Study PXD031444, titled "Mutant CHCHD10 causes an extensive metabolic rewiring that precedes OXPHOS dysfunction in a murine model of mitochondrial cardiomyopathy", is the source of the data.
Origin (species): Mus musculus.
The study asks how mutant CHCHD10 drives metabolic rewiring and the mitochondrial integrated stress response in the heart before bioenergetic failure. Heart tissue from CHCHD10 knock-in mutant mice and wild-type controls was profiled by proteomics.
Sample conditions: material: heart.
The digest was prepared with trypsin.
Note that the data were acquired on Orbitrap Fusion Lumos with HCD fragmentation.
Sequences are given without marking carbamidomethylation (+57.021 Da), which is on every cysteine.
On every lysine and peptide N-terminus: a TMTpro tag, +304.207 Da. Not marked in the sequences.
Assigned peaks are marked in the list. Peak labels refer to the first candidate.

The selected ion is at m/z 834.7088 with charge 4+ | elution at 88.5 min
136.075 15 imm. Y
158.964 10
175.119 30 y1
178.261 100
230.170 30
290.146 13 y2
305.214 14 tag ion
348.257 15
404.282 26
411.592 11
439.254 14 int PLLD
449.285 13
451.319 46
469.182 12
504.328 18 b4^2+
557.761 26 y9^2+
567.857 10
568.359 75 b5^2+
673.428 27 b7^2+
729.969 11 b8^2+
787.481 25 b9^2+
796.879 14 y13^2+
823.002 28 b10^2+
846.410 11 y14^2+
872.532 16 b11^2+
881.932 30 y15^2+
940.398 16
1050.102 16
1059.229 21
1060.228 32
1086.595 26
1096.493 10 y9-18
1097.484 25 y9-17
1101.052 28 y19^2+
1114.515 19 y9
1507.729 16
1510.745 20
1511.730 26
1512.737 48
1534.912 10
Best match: NKGVQPLLDAVTTYLPSPEEREDR
Estimated confidence: 0.90
PTMs: only the fixed ones
Molecular formula: C134[13C]14H241N35[15N]4O47
Calculated mass: 3334.8018 Da
Precursor mass error: +1.3 ppm
Matched intensity: 47%
Cleavages seen: 10 of 23
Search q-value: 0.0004
Species: Mus musculus
Stretches of unproven order: N1-V4, P6-L7, T12-L15, P16-E22